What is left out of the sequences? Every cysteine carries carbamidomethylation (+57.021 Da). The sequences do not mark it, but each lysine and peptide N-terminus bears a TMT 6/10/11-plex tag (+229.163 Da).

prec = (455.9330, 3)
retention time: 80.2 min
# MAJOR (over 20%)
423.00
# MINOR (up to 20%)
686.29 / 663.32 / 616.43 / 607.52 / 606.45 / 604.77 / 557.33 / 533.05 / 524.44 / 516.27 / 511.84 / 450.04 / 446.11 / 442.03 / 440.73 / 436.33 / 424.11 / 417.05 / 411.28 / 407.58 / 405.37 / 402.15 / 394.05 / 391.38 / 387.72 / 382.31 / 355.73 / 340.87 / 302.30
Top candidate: RFFEVRPSV (prob. 0.95)
PTMs: only the fixed ones; Elemental formula: C61[13C]4H101N16[15N]O15; Calculated mass: 1364.7768 Da; Intensity explained: 12%; Backbone bonds with an ion: 2 of 8; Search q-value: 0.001; Protein: Copii-coated vesicle protein (PAPYR_4655, A0ABQ8UJE8); Protein positions: 188-196; Protein's organism: Paratrimastix pyriformis; Precursor neutral mass: 1364.777 Da; Order not fixed by the main ion series: R1-F3, V5-V9
What each peak is:
- 557.33: y5
- 686.29: y6
- 405.37: b4^2
- 516.27: b2-17
- 450.04: prec-18^3

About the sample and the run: The sample is from Paratrimastix pyriformis. Recorded for this sample: material: cells; tmt channels: differential centrifugation subcellular fractions (LOPIT). Enzyme used for proteolysis: trypsin. Which instrument and fragmentation? Orbitrap Fusion and CID. Fragments were measured at unit resolution, so match them within 0.5 m/z.